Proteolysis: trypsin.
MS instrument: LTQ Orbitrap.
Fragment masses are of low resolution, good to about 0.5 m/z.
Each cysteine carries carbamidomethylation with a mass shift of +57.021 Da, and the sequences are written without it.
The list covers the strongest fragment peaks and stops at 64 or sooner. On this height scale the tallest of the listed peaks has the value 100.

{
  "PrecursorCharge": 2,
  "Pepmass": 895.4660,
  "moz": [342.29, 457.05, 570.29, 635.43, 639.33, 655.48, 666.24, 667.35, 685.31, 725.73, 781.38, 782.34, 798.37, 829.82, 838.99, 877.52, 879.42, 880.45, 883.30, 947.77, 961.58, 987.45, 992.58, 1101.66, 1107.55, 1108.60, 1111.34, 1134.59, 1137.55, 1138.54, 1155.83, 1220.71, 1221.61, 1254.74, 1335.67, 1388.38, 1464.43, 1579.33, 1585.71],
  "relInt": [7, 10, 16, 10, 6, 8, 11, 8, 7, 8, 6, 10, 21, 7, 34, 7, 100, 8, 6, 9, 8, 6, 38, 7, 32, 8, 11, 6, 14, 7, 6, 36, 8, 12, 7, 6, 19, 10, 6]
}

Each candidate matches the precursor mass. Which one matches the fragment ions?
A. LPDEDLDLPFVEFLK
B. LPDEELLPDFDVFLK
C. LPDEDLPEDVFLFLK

Best fit: A
The number of matched b and y ions is 14 for A, 5 for B and 8 for C.

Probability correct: 99%
Peaks accounted for:
b5 570.29
y5 635.43
a6 655.48
b6-NH3 666.24
y6 782.34
b7 798.37
y14-H2O++ 829.82
y14++ 838.99
y7 879.42
y7 isotope 880.45
a8 883.30
y8 992.58
y9 1107.55
y9 isotope 1108.60
b10-H2O 1137.55
b10-H2O isotope 1138.54
y10 1220.71
y10 isotope 1221.61
b11 1254.74
y11 1335.67